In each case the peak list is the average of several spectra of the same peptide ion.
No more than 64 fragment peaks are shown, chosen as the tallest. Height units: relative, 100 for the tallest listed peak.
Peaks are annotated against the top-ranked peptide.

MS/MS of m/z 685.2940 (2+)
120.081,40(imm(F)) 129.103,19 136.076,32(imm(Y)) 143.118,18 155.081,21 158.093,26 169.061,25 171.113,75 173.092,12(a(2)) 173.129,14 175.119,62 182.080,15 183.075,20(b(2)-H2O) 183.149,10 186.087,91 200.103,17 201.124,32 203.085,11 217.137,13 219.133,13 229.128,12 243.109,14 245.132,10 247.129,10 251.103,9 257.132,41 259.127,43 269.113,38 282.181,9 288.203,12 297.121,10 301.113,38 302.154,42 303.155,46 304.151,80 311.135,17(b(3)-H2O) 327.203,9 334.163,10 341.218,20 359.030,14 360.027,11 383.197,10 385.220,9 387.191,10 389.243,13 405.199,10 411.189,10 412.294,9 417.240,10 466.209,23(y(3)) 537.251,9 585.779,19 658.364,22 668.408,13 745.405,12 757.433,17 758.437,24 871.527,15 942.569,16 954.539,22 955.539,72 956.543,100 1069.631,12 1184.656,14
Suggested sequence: EAQNFDAQHYF
Confidence: 0.60

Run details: The biological source of the sample is Escherichia coli. Fragmented by HCD.